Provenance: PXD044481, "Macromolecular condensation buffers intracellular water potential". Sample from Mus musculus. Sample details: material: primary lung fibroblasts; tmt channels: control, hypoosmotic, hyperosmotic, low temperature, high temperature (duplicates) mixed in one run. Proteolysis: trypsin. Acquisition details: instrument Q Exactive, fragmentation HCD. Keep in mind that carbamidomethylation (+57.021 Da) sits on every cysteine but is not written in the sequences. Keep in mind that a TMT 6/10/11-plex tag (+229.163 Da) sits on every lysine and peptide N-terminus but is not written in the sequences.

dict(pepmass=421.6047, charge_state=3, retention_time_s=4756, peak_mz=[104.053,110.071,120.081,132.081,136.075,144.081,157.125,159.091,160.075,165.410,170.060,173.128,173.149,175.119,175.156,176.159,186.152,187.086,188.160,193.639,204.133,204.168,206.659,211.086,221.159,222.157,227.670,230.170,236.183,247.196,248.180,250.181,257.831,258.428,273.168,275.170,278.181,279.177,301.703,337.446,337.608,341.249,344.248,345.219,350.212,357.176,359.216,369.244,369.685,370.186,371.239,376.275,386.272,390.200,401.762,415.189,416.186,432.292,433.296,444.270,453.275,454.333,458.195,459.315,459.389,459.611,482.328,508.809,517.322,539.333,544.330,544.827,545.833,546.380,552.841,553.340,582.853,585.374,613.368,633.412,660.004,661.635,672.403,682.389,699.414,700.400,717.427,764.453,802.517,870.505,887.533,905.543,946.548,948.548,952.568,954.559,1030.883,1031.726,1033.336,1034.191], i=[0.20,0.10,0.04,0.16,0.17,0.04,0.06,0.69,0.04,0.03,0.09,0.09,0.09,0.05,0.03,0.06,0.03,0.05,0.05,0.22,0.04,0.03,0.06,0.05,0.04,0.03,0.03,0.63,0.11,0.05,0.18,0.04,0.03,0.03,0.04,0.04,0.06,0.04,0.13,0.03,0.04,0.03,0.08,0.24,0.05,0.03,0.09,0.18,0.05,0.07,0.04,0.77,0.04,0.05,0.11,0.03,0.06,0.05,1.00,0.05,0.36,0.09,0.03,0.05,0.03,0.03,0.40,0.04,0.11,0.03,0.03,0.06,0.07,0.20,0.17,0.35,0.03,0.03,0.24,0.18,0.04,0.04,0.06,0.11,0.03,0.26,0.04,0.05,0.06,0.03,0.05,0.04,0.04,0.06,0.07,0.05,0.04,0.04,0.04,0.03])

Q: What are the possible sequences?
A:
* RLMSLGK [high, 99%]

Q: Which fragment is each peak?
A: y2 433.296, y1 376.275, cleaved tag 230.170, b2-NH3 482.328, b4-NH3 700.400, b3-NH3 613.368, b1++ 193.639, y3 546.380, imm. M 104.053, y4 633.412, b4++ 359.216, b6 887.533, b6++ 444.270, y5 764.453, b4-H2O++ 350.212, b1 386.272, b4 717.427, b2++ 250.181, b6-NH3 870.505, b4-H2O 699.414

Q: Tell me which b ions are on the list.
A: b1, b2, b4 and b6.